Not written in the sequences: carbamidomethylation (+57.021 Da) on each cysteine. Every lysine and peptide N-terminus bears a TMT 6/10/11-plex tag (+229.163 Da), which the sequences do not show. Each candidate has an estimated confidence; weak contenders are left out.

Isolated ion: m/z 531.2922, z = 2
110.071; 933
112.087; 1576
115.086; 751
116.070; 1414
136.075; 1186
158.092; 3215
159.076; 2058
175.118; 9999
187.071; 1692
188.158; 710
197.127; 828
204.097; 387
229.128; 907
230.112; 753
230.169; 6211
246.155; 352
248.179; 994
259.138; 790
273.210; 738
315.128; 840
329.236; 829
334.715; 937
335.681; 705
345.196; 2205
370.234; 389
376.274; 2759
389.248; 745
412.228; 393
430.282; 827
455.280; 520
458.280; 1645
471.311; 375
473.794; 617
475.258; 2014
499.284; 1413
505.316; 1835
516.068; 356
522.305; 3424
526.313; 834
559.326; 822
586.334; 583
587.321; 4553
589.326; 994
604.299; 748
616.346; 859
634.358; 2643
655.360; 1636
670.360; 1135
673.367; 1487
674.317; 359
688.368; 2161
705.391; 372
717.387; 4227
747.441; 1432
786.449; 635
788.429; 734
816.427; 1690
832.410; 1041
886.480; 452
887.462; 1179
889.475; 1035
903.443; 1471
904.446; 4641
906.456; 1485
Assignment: DLETQAR
Estimated confidence: 99%
Elemental formula: C41[13C]4H77N12[15N]O16
Precursor mass error: -1.6 ppm
Share of listed intensity explained: 47%
Protein: Uncharacterized protein (CHLRE_02g087600v5, A0A2K3E133)
Taxon: Chlamydomonas reinhardtii
Measured neutral mass: 1060.570 Da
Interpreted peaks: y1 = 175.118, cleaved tag = 230.169, b3 = 587.321, y6 = 717.387, y1-NH3 = 158.092, b1 = 345.196, b4 = 688.368, y4 = 475.258, b5 = 816.427, b2 = 458.280, immonium R-NH3 = 112.087, b6 = 887.462, b4-H2O = 670.360, y2-NH3 = 229.128, a2 = 430.282, a3 = 559.326, y5 = 604.299, a5 = 788.429, y2 = 246.155

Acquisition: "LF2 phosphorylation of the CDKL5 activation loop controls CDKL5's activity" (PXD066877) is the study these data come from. Organism of origin: Chlamydomonas reinhardtii. The sample: method: TMT 6-plex, Q Exactive Plus. Enzymatic digestion was performed using trypsin. Fragmentation | HCD.